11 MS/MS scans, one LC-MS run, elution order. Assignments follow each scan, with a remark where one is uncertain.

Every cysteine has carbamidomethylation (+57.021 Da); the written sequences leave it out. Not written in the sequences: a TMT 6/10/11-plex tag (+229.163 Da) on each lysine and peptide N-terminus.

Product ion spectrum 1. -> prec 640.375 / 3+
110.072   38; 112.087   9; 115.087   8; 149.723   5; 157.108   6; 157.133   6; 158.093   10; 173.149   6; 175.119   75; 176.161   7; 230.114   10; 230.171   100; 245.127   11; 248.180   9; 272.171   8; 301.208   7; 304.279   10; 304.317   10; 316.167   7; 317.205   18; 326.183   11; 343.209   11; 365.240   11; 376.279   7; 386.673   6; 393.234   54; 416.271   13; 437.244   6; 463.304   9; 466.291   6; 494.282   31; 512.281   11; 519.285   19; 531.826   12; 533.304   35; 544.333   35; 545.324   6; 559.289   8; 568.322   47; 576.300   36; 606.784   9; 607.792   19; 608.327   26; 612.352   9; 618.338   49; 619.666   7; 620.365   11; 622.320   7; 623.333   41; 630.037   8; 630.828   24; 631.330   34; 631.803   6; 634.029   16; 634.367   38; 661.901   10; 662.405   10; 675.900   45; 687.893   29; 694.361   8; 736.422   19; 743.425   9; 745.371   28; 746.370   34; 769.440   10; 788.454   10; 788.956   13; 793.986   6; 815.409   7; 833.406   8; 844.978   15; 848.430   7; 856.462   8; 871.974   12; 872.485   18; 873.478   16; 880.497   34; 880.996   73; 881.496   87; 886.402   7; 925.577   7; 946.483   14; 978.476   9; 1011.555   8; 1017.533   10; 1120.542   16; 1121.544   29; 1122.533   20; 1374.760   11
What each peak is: {"y(1) +R": 175.119, "y(3) +PA": 343.209, "y(5) +PQ": 568.322, "y(6) +K": 925.577, "y(7)^2+ +H": 531.826, "y(10)^2+ +PQS": 687.893, "b(1) +S": 317.205, "b(2) +V": 416.271, "b(3) +Q": 544.333, "b(5) +PQ": 769.440, "b(6) +S": 856.462, "b(8)^2+ +HK": 675.900, "b(10)^2+ +PQ": 788.454, "y(1)-18": 157.108, "y(1)-17": 158.093, "y(3)-17": 326.183, "parent-18^3+": 634.029, "parent-17^3+": 634.367, "Imm-H": 110.072, "Imm-R-17": 112.087, "tag ion": 230.171, "b(10)^2+ isotope": 788.956}
Rank 1: SVQPQSHKPQPAR selected as M+1 (0.99)

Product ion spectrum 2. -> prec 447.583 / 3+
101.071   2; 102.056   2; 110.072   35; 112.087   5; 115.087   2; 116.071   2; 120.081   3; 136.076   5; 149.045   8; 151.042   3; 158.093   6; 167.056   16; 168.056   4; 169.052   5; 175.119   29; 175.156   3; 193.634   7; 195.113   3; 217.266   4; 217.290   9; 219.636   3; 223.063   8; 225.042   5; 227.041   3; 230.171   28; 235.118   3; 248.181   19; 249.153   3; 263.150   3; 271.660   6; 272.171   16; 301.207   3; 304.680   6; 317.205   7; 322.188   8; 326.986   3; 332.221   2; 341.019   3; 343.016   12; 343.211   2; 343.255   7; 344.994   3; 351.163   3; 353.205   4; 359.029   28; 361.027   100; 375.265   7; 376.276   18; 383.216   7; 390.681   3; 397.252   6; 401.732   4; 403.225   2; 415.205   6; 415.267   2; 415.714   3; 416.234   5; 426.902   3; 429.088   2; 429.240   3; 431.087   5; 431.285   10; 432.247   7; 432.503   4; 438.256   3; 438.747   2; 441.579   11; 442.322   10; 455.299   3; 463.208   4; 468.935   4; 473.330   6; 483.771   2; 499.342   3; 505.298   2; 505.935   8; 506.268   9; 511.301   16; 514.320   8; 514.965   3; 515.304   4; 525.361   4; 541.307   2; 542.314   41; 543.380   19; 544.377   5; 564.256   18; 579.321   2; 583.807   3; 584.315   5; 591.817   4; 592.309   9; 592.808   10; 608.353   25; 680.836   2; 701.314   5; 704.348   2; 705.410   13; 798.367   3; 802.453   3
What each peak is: {"y(1) +R": 175.119, "y(3) +QC": 463.208, "y(4) +T": 564.256, "y(5) +H": 701.314, "y(5)^2+": 351.163, "y(6) +P": 798.367, "b(1) +L": 343.255, "b(2) +V": 442.322, "b(8)^2+": 583.807, "y(1)-17": 158.093, "y(6)-18^2+": 390.681, "b(3)-18": 525.361, "parent-18^3+": 441.579, "Imm-Q": 101.071, "Imm-H": 110.072, "Imm-R-17": 112.087, "tag ion": 230.171}
Rank 1: LVTPHTQCR (0.90)

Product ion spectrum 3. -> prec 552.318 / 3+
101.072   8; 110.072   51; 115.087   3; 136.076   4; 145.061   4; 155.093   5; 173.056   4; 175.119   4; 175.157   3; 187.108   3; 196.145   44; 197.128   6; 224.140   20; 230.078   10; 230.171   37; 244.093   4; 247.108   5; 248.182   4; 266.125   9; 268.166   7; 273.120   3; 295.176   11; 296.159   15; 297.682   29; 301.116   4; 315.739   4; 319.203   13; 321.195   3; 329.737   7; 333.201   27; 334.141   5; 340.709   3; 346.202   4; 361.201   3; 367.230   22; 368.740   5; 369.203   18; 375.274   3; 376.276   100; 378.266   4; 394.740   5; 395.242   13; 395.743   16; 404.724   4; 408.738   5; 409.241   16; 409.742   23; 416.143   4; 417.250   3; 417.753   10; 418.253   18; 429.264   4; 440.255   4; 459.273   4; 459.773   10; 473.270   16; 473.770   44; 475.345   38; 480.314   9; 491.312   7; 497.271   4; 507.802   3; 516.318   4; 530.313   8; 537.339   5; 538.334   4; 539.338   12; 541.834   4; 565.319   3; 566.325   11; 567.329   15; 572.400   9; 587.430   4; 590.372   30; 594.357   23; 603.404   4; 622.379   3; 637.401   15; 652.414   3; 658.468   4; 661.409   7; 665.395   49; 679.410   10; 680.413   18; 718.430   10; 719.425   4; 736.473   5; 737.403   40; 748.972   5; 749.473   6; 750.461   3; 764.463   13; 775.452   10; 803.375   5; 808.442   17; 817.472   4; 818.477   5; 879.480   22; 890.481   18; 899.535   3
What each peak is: {"y(1) +K": 376.276, "y(2) +V": 475.345, "y(3) +D": 590.372, "y(4) +A": 661.409, "y(5) +G": 718.430, "y(6) +G": 775.452, "y(7) +N[Deamidated]": 890.481, "b(1) +H": 367.230, "b(2) +L": 480.314, "b(3) +G": 537.339, "b(4) +G": 594.357, "b(4)^2+": 297.682, "b(5) +A": 665.395, "b(5)^2+": 333.201, "b(6) +V": 764.463, "b(9)^2+ +N[Deamidated]GG": 497.271, "a(5)": 637.401, "internal N[Deamidated]GG": 230.078, "internal GAD": 244.093, "internal N[Deamidated]GGA": 301.116, "Imm-H": 110.072, "tag ion": 230.171}
Rank 1: HLGGAVN[Deamidated]GGADVK selected as M+1 (0.90)

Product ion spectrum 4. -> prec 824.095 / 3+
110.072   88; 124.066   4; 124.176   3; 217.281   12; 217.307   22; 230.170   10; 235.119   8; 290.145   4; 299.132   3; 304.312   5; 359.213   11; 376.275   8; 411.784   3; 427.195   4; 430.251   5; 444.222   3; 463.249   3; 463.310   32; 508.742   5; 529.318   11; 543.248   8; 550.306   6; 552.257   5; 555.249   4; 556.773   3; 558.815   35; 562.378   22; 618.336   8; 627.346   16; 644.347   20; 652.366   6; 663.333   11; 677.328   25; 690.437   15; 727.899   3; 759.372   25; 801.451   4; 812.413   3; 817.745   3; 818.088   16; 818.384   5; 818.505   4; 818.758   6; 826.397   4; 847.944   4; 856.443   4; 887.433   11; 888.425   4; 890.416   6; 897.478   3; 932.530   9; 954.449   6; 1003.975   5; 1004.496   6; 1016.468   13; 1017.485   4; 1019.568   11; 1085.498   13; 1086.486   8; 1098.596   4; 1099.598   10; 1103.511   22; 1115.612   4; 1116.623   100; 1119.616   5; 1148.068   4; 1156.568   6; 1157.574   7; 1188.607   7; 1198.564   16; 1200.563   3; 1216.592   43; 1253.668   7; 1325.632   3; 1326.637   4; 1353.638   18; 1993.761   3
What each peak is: {"y(1) +K": 376.275, "y(2) +S": 463.310, "y(3) +V": 562.378, "y(4) +Q": 690.437, "y(5) +Q": 818.505, "y(6) +N": 932.530, "y(7) +S": 1019.568, "y(8) +P": 1116.623, "y(8)^2+": 558.815, "y(9) +H": 1253.668, "y(9)^2+": 627.346, "b(1) +E": 359.213, "b(2) +A": 430.251, "b(3) +V": 529.318, "b(4) +D": 644.347, "b(5) +D": 759.372, "b(6) +Q": 887.433, "b(7) +E": 1016.468, "b(8) +S": 1103.511, "b(9) +L": 1216.592, "b(10) +H": 1353.638, "b(10)^2+": 677.328, "b(13)^2+ +PSN": 826.397, "b(14)^2+ +Q": 890.416, "b(15)^2+ +Q": 954.449, "b(16)^2+ +V": 1003.975, "y(8)-18": 1098.596, "y(8)-17": 1099.598, "y(8)-17^2+": 550.306, "y(9)-18^2+": 618.336, "b(8)-18": 1085.498, "b(8)-17": 1086.486, "b(9)-18": 1198.564, "parent-18^3+": 817.745, "parent-17^3+": 818.088, "internal HP": 235.119, "internal PSNQ": 427.195, "internal PSNQQ": 555.249, "Imm-H": 110.072, "tag ion": 230.170}
Rank 1: EAVDDQESLHPSNQQVSK selected as M+1 (0.99)

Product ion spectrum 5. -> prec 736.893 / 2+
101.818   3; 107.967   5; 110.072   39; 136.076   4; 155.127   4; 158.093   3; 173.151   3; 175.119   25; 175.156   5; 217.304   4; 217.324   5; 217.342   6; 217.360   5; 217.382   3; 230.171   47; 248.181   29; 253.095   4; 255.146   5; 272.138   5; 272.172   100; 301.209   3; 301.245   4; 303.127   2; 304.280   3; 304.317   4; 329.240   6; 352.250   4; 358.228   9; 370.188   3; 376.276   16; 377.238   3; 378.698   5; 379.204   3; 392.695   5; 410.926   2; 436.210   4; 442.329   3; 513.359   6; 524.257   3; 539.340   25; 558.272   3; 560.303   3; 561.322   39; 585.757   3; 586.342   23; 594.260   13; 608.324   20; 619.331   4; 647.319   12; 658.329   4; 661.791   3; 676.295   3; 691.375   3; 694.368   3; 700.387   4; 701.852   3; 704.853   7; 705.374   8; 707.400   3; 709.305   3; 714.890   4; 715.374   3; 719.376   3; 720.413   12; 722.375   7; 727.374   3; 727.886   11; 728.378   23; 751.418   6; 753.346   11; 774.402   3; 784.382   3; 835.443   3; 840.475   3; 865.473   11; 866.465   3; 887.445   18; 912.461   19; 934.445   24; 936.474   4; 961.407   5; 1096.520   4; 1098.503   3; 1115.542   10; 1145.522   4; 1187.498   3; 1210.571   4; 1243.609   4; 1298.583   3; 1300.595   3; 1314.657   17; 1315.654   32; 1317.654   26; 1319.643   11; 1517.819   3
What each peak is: {"y(1) +K": 376.276, "y(2) +Y": 539.340, "y(4) +PD": 751.418, "y(5) +N": 865.473, "y(7) +ID[Cation:Na]": 1115.542, "b(1) +Q": 358.228, "b(3) +ID[Cation:Na]": 608.324, "b(4) +N": 722.375, "b(6) +PD": 934.445, "a(4)": 694.368, "parent-18^2+": 727.886, "parent-17^2+": 728.378, "Imm-Y": 136.076, "tag ion": 230.171}
Rank 1: QIDNPDYK, carrying a sodium ion in place of a proton (+21.982 Da) at an undetermined site (0.90)

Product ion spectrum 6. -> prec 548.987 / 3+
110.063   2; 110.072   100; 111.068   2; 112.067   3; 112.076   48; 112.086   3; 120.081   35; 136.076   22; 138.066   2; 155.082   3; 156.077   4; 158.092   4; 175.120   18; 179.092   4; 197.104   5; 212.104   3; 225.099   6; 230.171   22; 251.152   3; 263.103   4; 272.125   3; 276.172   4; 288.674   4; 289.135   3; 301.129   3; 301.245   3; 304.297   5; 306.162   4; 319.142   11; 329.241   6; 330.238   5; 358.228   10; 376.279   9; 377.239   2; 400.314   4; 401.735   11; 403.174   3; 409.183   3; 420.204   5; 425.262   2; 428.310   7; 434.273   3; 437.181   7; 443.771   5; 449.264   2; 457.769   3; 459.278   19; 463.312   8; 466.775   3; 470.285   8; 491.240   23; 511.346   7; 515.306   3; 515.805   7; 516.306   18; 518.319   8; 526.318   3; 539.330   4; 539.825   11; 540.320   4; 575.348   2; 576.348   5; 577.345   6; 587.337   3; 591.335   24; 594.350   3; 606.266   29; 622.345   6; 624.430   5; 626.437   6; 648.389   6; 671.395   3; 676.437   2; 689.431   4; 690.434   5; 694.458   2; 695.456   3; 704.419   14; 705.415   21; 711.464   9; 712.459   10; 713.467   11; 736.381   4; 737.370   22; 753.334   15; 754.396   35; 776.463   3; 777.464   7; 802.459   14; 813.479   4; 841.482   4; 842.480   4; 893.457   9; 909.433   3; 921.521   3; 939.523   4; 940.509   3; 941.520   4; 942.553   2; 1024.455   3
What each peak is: {"y(1) +K": 376.279, "y(2) +S": 463.312, "y(4) +GQ": 648.389, "y(5) +G": 705.415, "y(6) +P": 802.459, "y(6)^2+": 401.735, "y(7) +H": 939.523, "b(1) +F": 377.239, "b(3) +VD": 591.335, "b(4) +L": 704.419, "b(5) +H": 841.482, "y(7)-18": 921.521, "a(5)": 813.479, "internal PGG": 212.104, "Imm-H": 110.072, "Imm-F": 120.081, "tag ion": 230.171, "b(5) isotope": 842.480}
Rank 1: FVDLHPGGQSK selected as M+2 (0.99)

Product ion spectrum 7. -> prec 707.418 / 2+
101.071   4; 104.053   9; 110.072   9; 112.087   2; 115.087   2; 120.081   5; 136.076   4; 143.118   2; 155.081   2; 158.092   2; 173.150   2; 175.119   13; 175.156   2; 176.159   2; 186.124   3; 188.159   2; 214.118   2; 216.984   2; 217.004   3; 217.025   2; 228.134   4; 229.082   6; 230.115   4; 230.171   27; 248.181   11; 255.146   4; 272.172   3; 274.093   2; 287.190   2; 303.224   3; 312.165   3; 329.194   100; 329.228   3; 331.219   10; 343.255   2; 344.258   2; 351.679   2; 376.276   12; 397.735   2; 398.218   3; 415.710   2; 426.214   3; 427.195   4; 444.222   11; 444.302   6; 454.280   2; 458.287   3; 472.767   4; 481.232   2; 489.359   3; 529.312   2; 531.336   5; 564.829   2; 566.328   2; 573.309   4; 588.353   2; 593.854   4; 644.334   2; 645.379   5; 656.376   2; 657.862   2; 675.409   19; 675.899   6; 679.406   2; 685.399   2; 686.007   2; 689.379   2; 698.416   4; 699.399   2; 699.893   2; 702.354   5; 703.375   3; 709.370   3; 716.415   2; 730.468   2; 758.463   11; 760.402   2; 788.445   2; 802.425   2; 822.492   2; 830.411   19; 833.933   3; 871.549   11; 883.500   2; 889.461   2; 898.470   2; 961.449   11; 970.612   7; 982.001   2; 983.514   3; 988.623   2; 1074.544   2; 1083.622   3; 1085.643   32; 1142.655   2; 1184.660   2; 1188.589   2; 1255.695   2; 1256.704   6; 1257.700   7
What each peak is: {"y(1) +R": 175.119, "y(2) +P": 272.172, "y(3) +G": 329.194, "y(4) +N[Deamidated]": 444.222, "y(6) +IV": 656.376, "y(9) +GGI": 883.500, "y(11) +LS": 1083.622, "b(1) +T": 331.219, "b(2) +L": 444.302, "b(3) +S": 531.336, "b(4) +G": 588.353, "b(5) +G": 645.379, "b(6) +I": 758.463, "b(7) +I": 871.549, "b(8) +V": 970.612, "b(9) +N[Deamidated]": 1085.643, "b(10) +G": 1142.655, "y(1)-17": 158.092, "y(2)-17": 255.146, "y(3)-17": 312.165, "y(4)-18": 426.214, "y(4)-17": 427.195, "a(1)": 303.224, "a(6)": 730.468, "parent-18^2+": 698.416, "internal GP": 155.081, "internal GGI": 228.134, "Imm-R-17": 112.087, "tag ion": 230.171}
Rank 1: TLSGGIIVN[Deamidated]GPR (0.99)

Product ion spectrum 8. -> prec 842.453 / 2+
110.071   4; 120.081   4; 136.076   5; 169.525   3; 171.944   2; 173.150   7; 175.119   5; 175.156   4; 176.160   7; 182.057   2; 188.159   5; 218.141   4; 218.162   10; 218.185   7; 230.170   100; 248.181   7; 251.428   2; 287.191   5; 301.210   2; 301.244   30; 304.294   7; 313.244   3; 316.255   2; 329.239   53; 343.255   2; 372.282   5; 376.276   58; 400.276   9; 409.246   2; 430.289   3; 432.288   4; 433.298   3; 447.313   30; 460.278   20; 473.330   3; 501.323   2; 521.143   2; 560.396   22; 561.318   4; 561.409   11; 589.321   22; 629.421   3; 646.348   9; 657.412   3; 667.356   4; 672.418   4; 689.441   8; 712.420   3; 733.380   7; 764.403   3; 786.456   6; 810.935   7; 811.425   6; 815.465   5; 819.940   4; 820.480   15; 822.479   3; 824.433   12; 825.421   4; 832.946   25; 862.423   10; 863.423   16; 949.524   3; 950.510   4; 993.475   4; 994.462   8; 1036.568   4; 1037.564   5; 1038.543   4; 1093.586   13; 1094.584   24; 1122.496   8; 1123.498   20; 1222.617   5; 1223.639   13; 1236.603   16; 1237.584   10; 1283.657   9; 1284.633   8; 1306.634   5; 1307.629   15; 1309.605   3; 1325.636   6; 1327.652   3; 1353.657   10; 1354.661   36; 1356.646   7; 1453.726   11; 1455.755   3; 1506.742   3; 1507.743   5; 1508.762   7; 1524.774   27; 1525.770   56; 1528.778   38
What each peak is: {"y(1) +K": 376.276, "y(2) +A": 447.313, "y(3) +L": 560.396, "y(4) +E": 689.441, "y(5) +M": 820.480, "y(6) +E": 949.524, "y(7) +S": 1036.568, "y(8) +G": 1093.586, "y(9) +E": 1222.617, "y(10) +M": 1353.657, "b(1) +V": 329.239, "b(2) +M": 460.278, "b(3) +E": 589.321, "b(4) +G": 646.348, "b(5) +S": 733.380, "b(6) +E": 862.423, "b(7) +M": 993.475, "b(8) +E": 1122.496, "b(10) +LA": 1306.634, "y(2)-17": 430.289, "y(4)-17": 672.418, "a(1)": 301.244, "a(2)": 432.288, "a(3)": 561.318, "parent-17^2+": 832.946, "tag ion": 230.170, "b(6) isotope": 863.423, "y(7) isotope": 1037.564, "y(8) isotope": 1094.584, "b(8) isotope": 1123.498, "b(10) isotope": 1307.629, "y(10) isotope": 1354.661}
Rank 1: VMEGSEMELAK selected as M+2 (0.99)

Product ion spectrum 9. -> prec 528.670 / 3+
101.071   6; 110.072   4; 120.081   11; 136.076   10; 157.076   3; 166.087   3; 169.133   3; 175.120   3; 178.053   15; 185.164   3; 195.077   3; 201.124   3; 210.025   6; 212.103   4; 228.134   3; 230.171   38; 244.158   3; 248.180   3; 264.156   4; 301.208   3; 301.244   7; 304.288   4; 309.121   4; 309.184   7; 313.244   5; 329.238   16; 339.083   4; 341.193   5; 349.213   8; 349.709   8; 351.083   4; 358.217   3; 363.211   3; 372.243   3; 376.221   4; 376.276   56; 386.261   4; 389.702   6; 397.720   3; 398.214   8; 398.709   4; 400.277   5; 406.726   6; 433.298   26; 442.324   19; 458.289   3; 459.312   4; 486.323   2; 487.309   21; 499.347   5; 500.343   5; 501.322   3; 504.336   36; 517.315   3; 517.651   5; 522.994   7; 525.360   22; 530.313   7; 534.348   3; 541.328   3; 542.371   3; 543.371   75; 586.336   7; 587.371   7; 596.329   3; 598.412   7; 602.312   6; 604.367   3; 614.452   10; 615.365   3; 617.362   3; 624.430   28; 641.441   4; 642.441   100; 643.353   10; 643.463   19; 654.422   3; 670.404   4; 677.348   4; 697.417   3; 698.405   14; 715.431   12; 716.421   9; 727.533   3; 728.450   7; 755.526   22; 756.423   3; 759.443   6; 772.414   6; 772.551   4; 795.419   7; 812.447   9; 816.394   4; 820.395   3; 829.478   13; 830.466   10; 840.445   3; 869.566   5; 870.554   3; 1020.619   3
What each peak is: {"y(1) +K": 376.276, "y(2) +Q": 504.336, "y(3) +T[Dehydrated]": 587.371, "y(4) +Q": 715.431, "y(4)^2+": 358.217, "y(5) +N": 829.478, "b(1) +V": 329.238, "b(2) +L": 442.324, "b(3) +T": 543.371, "b(4) +V": 642.441, "b(5) +I": 755.526, "b(6) +N": 869.566, "y(2)-18": 486.323, "y(2)-17": 487.309, "y(2)-17^2+": 244.158, "y(4)-18": 697.417, "y(4)-17": 698.405, "y(4)-18^2+": 349.213, "y(4)-17^2+": 349.709, "y(5)-17": 812.447, "y(5)-17^2+": 406.726, "b(3)-18": 525.360, "b(4)-18": 624.430, "a(1)": 301.244, "a(5)": 727.533, "parent-17^3+": 522.994, "internal TV": 201.124, "internal QT[Dehydrated]": 212.103, "internal IN": 228.134, "Imm-Q": 101.071, "tag ion": 230.171}
Rank 1: VLTVINQT[Dehydrated]QK (0.90)

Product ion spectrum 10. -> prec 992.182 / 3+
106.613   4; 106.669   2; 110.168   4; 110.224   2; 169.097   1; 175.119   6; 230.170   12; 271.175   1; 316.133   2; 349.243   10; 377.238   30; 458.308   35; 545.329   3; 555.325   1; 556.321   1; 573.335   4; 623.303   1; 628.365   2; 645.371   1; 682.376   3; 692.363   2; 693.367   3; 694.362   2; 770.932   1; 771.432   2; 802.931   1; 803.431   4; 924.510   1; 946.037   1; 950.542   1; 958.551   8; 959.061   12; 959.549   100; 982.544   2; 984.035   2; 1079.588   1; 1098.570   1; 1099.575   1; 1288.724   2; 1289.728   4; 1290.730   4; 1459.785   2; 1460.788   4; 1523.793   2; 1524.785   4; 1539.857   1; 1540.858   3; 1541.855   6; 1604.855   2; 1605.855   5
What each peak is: {"y(1) +R": 175.119, "y(9)": 1098.570, "b(1) +F": 377.238, "b(4) +AYA": 682.376, "a(1)": 349.243, "tag ion": 230.170, "y(9) isotope": 1099.575}
Rank 1: FAYAPPALEDAPSVASGPPPFGLEWR selected as M+3 (0.60)

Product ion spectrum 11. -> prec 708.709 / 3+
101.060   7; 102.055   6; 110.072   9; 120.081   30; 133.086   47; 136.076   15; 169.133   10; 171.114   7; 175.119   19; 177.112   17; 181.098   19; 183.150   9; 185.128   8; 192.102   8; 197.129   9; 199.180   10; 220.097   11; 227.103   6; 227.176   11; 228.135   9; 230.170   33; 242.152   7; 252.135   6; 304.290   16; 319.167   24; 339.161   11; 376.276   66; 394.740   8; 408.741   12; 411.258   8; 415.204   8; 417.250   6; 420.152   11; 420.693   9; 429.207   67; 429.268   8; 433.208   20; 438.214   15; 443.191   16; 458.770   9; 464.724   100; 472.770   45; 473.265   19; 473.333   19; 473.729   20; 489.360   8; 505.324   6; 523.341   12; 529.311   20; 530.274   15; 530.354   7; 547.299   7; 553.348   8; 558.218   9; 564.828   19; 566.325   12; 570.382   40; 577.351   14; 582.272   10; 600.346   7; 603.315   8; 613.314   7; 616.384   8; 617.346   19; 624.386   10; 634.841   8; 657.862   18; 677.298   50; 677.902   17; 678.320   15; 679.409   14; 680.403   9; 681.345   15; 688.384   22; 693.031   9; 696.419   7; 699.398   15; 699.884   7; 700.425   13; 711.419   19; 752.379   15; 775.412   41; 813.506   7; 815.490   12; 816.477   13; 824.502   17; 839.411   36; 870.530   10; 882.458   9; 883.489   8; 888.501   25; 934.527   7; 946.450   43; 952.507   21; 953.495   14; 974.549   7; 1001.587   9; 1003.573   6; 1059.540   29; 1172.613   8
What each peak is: {"y(1) +R": 175.119, "y(4) +MM[Dioxidation]L": 582.272, "y(5) +V": 681.345, "y(6) +A": 752.379, "y(7) +S": 839.411, "y(8) +L": 952.507, "b(7)": 946.450, "b(8) +L": 1059.540, "b(9) +L": 1172.613, "b(4)-64": 613.314, "b(7)-64": 882.458, "tag ion": 230.170}
Rank 1: DM[Oxidation]ANPTALLLSAVMM[Dioxidation]LR (0.25); DM[Oxidation]ANPTALLLSAVM[Dioxidation]MLR (0.10)

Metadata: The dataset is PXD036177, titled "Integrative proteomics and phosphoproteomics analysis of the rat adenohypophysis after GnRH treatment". The material is from Rattus norvegicus. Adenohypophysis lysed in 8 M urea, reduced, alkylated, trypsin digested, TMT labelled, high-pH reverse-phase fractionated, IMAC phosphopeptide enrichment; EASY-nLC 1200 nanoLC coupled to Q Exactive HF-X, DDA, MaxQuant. Proteins were cut into peptides with trypsin. For these spectra the fragmentation method was HCD.